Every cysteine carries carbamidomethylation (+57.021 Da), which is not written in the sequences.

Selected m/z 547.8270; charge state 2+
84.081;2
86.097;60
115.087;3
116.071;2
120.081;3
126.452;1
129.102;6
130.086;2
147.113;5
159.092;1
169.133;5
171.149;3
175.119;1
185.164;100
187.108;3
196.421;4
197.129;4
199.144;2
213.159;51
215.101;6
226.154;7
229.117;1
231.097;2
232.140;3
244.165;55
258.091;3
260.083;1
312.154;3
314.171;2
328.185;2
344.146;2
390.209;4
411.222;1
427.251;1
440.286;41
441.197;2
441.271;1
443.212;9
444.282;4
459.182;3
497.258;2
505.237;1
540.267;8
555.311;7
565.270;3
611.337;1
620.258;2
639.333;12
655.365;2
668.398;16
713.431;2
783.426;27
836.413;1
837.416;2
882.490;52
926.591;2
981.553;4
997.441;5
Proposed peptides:
1) LVVDLDPVPK | very strong, 99%
Elemental formula: C51H87N11O15; Precursor error: +1.0 ppm; Explained intensity: 86%; From protein: Phosphopantothenate-cysteine ligase (SMACR_05243, A0A8S8ZTD0); Neutral mass: 1093.639 Da
Fragment matches:
185.164,a2
86.097,Imm-L/I
244.165,y2
882.490,y8
213.159,b2
440.286,y4
783.426,y7
668.398,y6
443.212,int(VDLD)
555.311,y5
226.154,y2-H2O
215.101,int(VD)
129.102,y1-H2O
169.133,int(PV-CO)
147.113,y1
197.129,int(PV)
981.553,y9
171.149,int(VV-CO)
187.108,int(VD-CO)
312.154,int(DPV)
84.081,Imm-K-NH3
130.086,y1-NH3
314.171,int(VVD)
344.146,int(DLD)
441.197,int(DLDP)
328.185,int(VDL)
199.144,int(VV)
655.365,b6
229.117,int(DL)
427.251,b4

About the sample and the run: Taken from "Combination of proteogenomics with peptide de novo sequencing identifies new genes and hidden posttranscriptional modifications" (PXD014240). The sample derives from Sordaria macrospora. Conditions of this sample: strain: R19027 (wild type); genotype: wild type; genome: PRJNA391581; material: mycelium; time: 7 days; medium: BMM liquid medium; method: trypsin digestion, pH 8. Protein cleavage by trypsin.